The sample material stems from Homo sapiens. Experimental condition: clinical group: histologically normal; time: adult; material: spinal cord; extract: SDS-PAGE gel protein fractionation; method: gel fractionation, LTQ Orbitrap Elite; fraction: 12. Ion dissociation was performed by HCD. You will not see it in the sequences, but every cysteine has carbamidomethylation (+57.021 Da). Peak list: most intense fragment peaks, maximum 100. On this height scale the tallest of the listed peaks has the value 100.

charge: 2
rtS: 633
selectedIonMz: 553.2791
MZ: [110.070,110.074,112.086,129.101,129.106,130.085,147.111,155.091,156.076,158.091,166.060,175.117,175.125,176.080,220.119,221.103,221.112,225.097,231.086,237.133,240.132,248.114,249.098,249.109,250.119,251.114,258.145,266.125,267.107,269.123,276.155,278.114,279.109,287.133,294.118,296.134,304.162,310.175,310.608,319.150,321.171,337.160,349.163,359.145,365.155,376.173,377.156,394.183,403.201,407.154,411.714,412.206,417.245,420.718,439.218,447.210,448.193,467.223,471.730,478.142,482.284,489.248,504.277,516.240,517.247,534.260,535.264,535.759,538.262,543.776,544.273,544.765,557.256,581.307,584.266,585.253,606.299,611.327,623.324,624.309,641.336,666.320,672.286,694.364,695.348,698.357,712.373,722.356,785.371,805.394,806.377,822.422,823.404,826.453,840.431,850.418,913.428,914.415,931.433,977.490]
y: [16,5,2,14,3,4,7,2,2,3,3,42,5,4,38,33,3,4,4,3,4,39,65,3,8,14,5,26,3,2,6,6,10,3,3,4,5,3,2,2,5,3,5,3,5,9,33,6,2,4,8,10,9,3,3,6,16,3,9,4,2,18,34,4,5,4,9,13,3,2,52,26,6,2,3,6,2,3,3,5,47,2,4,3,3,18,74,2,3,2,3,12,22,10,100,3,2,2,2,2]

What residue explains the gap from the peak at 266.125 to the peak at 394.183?
Taking the difference yields 128.058, in agreement with glutamine (Q), residue mass 128.059.

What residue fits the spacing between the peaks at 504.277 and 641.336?
The observed gap, 137.059, agrees with the residue mass of histidine (H), 137.059.

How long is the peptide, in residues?
9 residues long.

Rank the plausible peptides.
QHQAHSLER, 99%

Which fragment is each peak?
y1 = 175.117 | y2 = 304.162 | y3 = 417.245 | y4 = 504.277 | y5 = 641.336 | y5++ = 321.171 | y6 = 712.373 | y7 = 840.431 | y7++ = 420.718 | y8 = 977.490 | y8++ = 489.248 | b2 = 266.125 | b3 = 394.183 | b8 = 931.433 | y1-NH3 = 158.091 | y2-NH3 = 287.133 | y5-H2O = 623.324 | y5-NH3 = 624.309 | y6-H2O = 694.364 | y6-NH3 = 695.348 | y7-H2O = 822.422 | y7-NH3 = 823.404 | y7-H2O++ = 411.714 | y7-NH3++ = 412.206 | b2-H2O = 248.114 | b2-NH3 = 249.098 | b3-H2O = 376.173 | b3-NH3 = 377.156 | b4-H2O = 447.210 | b4-NH3 = 448.193 | b5-H2O = 584.266 | b5-NH3 = 585.253 | b6-NH3 = 672.286 | b7-NH3 = 785.371 | b8-H2O = 913.428 | b8-NH3 = 914.415 | precursor-H2O++ = 544.273 | precursor-NH3++ = 544.765 | internal HS = 225.097 | internal AHS = 296.134 | internal HQA = 337.160 | internal HSLE = 467.223 | imm(H) = 110.070 | imm(R-NH3) = 112.086